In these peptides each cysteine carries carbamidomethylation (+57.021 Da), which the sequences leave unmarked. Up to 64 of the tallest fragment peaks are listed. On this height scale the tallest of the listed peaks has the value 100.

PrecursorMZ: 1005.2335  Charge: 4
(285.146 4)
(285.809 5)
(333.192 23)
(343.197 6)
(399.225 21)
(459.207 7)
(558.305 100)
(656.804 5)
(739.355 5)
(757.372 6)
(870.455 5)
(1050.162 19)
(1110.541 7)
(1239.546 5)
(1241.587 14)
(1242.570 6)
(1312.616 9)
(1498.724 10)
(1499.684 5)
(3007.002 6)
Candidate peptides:
#1 LGLDETQILTAAQMADRLDYDSVWAMDHSNVPQWK: 60%
Observed mass: 4016.905 Da
Assignments:
(285.146 4) ?
(285.809 5) ?
(333.192 23) y2
(343.197 6) int(TQI)
(399.225 21) b4
(459.207 7) int(LDET)
(558.305 100) y4
(656.804 5) y11²⁺
(739.355 5) b7-H2O
(757.372 6) b7
(870.455 5) b8
(1050.162 19) y27³⁺
(1110.541 7) y9
(1239.546 5) ?
(1241.587 14) y10
(1242.570 6) ?
(1312.616 9) y11
(1498.724 10) ?
(1499.684 5) ?
(3007.002 6) ?

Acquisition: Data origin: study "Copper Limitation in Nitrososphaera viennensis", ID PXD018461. organism=Nitrososphaera viennensis EN76. Conditions of this sample: strain: EN76; material: cells; treatment: copper limitation (TETA chelator); time: 13 days; extract: TRIzol protein extract. Proteins were digested with trypsin. Spectrometer: Q Exactive Plus. Multiply charged fragments may be listed at their singly charged m/z, since the data were charge-deconvoluted.